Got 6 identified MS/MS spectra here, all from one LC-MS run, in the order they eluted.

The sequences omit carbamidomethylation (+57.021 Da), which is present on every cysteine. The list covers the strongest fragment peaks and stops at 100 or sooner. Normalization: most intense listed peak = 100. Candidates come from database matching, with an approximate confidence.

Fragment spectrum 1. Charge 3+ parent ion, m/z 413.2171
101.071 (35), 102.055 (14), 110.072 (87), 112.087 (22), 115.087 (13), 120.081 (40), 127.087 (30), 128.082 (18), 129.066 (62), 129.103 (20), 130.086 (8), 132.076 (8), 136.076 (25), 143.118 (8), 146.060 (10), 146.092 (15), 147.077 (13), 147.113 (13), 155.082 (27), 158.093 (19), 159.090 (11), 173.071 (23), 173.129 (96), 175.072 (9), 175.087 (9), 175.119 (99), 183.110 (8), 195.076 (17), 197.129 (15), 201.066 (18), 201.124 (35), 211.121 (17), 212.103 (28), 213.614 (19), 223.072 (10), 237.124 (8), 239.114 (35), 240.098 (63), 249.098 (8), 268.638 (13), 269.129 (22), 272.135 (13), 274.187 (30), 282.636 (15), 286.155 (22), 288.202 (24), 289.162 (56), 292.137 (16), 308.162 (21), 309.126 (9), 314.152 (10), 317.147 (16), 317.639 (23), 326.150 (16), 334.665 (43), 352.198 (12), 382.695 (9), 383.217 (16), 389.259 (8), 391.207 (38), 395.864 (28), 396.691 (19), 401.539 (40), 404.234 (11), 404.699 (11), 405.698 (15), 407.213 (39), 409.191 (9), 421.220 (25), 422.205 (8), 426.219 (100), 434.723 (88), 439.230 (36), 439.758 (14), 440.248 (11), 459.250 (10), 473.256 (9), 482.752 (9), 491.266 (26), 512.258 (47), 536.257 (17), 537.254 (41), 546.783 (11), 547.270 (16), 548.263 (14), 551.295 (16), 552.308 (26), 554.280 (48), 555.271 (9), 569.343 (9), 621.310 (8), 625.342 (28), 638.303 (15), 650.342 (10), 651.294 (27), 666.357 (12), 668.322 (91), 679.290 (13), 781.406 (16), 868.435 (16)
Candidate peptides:
#1 QQLSLNQHNR | 99%
Intensity explained: 54%
Fragment matches: 175.119 y1; 289.162 y2; 426.219 y3; 213.614 y3++; 554.280 y4; 668.322 y5; 334.665 y5++; 781.406 y6; 391.207 y6++; 868.435 y7; 434.723 y7++; 491.266 y8++; 158.093 y1-NH3; 272.135 y2-NH3; 409.191 y3-NH3; 537.254 y4-NH3; 269.129 y4-NH3++; 651.294 y5-NH3; 326.150 y5-NH3++; 382.695 y6-NH3++; 482.752 y8-NH3++; 546.783 y9-NH3++; 239.114 b2-H2O; 240.098 b2-NH3; 352.198 b3-H2O; 439.230 b4-H2O; 552.308 b5-H2O; 666.357 b6-H2O; 101.071 a1; 407.213 prec-H2O+++; 173.129 LS-CO internal; 201.124 LS internal; 110.072 imm H; 112.087 imm R-NH3

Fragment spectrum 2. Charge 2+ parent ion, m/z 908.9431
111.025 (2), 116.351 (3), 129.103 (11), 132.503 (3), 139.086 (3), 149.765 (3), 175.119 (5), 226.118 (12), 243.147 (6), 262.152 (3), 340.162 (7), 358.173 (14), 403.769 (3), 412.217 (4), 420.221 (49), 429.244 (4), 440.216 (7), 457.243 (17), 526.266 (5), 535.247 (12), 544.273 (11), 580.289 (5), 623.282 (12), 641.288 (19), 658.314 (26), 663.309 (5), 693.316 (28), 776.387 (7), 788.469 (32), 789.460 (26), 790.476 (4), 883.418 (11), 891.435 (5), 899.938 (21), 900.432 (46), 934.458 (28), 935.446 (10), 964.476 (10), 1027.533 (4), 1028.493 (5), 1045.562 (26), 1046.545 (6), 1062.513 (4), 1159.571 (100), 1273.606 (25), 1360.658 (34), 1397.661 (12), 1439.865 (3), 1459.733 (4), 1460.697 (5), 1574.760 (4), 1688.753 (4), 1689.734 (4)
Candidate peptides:
#1 KNDVSNPQGTLQDGTSR | 99%
Intensity explained: 70%
Fragment matches: 175.119 y1; 262.152 y2; 420.221 y4; 535.247 y5; 663.309 y6; 776.387 y7; 934.458 y9; 1062.513 y10; 1159.571 y11; 580.289 y11++; 1273.606 y12; 1360.658 y13; 1459.733 y14; 1574.760 y15; 1688.753 y16; 243.147 b2; 358.173 b3; 457.243 b4; 544.273 b5; 658.314 b6; 883.418 b8; 1397.661 b13; 226.118 b2-NH3; 340.162 b3-H2O; 440.216 b4-NH3; 526.266 b5-H2O; 641.288 b6-NH3; 429.244 a4; 899.938 prec-H2O++; 900.432 prec-NH3++

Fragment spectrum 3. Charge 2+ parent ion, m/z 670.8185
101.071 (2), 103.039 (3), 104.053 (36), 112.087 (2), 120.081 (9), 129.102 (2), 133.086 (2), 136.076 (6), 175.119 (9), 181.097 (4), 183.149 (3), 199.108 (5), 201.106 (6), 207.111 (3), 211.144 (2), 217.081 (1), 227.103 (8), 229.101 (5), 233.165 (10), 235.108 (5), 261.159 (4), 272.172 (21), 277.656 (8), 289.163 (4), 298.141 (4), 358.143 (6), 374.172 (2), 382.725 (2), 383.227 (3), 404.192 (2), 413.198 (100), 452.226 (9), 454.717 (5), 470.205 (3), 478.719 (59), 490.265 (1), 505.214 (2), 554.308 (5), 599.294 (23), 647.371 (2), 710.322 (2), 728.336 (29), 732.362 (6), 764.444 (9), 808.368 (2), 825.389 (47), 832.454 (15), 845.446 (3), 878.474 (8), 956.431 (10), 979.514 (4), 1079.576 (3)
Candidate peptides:
#1 (ac)-WRMPEFYNR | 90%
Intensity explained: 73%
Fragment matches: 175.119 y1; 289.163 y2; 452.226 y3; 599.294 y4; 728.336 y5; 825.389 y6; 413.198 y6++; 956.431 y7; 478.719 y7++; 229.101 b1; 710.322 y5-H2O; 808.368 y6-NH3; 404.192 y6-H2O++; 470.205 y7-NH3++; 298.141 b4-H2O++; 199.108 PE-CO internal; 227.103 PE internal; 358.143 MPE internal; 374.172 PEF internal; 505.214 MPEF internal; 104.053 imm M; 112.087 imm R-NH3; 120.081 imm F; 136.076 imm Y

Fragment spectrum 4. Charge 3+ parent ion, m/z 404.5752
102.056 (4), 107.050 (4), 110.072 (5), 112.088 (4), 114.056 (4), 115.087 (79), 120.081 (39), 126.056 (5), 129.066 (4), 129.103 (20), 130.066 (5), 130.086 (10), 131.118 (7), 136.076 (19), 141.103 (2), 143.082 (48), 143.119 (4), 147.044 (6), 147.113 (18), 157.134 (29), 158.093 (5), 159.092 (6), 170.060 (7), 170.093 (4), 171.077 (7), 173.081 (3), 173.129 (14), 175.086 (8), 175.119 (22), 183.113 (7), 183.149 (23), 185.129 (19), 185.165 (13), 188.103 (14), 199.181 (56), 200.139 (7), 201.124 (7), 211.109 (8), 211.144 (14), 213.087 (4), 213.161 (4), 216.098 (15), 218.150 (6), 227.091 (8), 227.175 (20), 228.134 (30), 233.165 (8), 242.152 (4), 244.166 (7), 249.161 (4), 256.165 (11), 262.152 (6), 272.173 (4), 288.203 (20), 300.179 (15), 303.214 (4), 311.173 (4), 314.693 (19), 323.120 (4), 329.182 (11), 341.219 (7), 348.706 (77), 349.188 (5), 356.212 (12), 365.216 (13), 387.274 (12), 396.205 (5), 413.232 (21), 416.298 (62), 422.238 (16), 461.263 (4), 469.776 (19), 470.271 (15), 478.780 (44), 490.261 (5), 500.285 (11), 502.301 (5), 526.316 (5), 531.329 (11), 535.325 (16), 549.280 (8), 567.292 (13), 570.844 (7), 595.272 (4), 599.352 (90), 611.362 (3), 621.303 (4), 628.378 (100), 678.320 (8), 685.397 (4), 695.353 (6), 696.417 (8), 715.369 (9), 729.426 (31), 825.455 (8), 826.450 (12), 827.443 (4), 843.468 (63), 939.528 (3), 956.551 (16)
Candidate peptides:
#1 AAILNTPDLRK | 99%
Intensity explained: 59%
Fragment matches: 147.113 y1; 303.214 y2; 416.298 y3; 531.329 y4; 628.378 y5; 314.693 y5++; 729.426 y6; 365.216 y6++; 843.468 y7; 422.238 y7++; 956.551 y8; 478.780 y8++; 535.325 y9++; 570.844 y10++; 143.082 b2; 256.165 b3; 129.103 y1-H2O; 130.086 y1-NH3; 200.139 y3-NH3++; 356.212 y6-H2O++; 825.455 y7-H2O; 826.450 y7-NH3; 413.232 y7-H2O++; 939.528 y8-NH3; 469.776 y8-H2O++; 470.271 y8-NH3++; 526.316 y9-H2O++; 115.087 a2; 157.134 AI-CO internal; 185.129 AI internal; 188.103 NT-CO internal; 199.181 IL-CO internal; 213.087 PD internal; 216.098 NT internal; 227.175 IL internal; 228.134 LN internal; 311.173 LNT-H2O internal; 329.182 LNT internal; 341.219 ILN internal; 112.088 imm R-NH3

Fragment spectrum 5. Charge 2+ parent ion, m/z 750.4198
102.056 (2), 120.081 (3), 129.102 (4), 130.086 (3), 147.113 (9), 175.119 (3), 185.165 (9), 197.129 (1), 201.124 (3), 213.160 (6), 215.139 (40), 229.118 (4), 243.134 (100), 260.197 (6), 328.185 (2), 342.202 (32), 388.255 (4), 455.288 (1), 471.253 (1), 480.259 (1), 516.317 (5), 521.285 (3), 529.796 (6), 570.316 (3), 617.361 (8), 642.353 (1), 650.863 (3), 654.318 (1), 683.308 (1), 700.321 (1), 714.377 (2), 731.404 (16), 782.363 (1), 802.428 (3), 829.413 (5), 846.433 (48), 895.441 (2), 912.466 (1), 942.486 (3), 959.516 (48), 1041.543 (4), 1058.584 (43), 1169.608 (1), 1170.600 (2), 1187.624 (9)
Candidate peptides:
#1 (carb)-RIEVLDNTQQLK | 90%
Intensity explained: 94%
Fragment matches: 147.113 y1; 260.197 y2; 388.255 y3; 516.317 y4; 617.361 y5; 731.404 y6; 846.433 y7; 959.516 y8; 480.259 y8++; 1058.584 y9; 529.796 y9++; 1187.624 y10; 650.863 y11++; 129.102 y1-H2O; 130.086 y1-NH3; 714.377 y6-NH3; 829.413 y7-NH3; 942.486 y8-NH3; 471.253 y8-H2O++; 521.285 y9-NH3++; 1169.608 y10-H2O; 1170.600 y10-NH3; 185.165 VL-CO internal; 201.124 EV-CO internal; 213.160 VL internal; 215.139 IE-CO internal; 229.118 EV internal; 243.134 IE internal; 328.185 VLD internal; 342.202 IEV internal; 455.288 IEVL internal; 102.056 imm E

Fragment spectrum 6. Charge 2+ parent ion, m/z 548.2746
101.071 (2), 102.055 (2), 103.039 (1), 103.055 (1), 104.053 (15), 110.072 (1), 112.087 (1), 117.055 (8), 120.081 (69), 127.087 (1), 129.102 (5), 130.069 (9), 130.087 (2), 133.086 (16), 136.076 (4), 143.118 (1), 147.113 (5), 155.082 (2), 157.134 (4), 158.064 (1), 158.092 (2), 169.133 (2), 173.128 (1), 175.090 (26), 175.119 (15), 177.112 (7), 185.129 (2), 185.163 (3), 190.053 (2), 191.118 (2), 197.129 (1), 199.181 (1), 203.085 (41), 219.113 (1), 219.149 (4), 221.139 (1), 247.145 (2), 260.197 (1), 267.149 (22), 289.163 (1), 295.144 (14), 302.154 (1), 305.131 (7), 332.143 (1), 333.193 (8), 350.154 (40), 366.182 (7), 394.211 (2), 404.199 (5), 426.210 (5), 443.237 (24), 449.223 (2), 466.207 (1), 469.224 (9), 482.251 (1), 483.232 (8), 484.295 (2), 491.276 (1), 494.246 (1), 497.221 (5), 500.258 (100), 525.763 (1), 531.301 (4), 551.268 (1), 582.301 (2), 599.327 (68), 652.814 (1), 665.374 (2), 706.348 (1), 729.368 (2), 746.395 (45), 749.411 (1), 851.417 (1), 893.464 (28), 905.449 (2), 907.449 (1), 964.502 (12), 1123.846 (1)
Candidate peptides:
#1 MAFFVGPGNR | 99%
Intensity explained: 82%
Fragment matches: 175.119 y1; 289.163 y2; 443.237 y4; 500.258 y5; 599.327 y6; 746.395 y7; 893.464 y8; 964.502 y9; 203.085 b2; 350.154 b3; 497.221 b4; 158.092 y1-NH3; 426.210 y4-NH3; 483.232 y5-NH3; 582.301 y6-NH3; 729.368 y7-NH3; 332.143 b3-H2O; 175.090 a2; 469.224 a4; 127.087 GP-CO internal; 155.082 GP internal; 191.118 AF-CO internal; 219.113 AF internal; 219.149 FV-CO internal; 247.145 FV internal; 267.149 FF-CO internal; 295.144 FF internal; 366.182 AFF internal; 394.211 FFV internal; 104.053 imm M; 112.087 imm R-NH3; 120.081 imm F

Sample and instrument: The material is from Homo sapiens. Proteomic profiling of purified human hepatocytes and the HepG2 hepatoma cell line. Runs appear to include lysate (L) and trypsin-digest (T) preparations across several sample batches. Conditions of this sample: method: Q Exactive, LC-MS/MS. The technique used to fragment the peptides was HCD.